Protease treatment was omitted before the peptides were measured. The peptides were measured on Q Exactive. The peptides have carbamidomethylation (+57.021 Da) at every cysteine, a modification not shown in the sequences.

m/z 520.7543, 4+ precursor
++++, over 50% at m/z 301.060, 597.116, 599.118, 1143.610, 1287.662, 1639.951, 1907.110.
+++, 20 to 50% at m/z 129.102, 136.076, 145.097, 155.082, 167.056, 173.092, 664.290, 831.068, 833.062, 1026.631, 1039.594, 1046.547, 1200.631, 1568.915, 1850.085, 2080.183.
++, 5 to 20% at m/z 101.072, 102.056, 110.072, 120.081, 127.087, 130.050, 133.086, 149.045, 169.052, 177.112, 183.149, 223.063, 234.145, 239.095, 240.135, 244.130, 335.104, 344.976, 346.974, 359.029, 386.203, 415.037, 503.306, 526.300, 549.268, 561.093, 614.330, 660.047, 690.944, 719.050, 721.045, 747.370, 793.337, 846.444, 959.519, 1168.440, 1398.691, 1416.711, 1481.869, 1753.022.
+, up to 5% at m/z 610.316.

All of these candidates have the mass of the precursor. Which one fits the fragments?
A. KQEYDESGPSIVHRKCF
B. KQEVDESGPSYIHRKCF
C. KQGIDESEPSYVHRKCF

A (KQEYDESGPSIVHRKCF).

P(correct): 99%
Fragment annotation: imm Q = 101.072, imm E = 102.056, imm H = 110.072, imm F = 120.081, imm Y = 136.076, b2-NH3+ = 240.135, b3+ = 386.203, b4+ = 549.268, y4+ = 610.316, b5+ = 664.290, y5+ = 747.370, b6+ = 793.337, y6+ = 846.444, y7+ = 959.519, y8+ = 1046.547, y9+ = 1143.610, y10+ = 1200.631, y11+ = 1287.662, y12-H2O+ = 1398.691, y12+ = 1416.711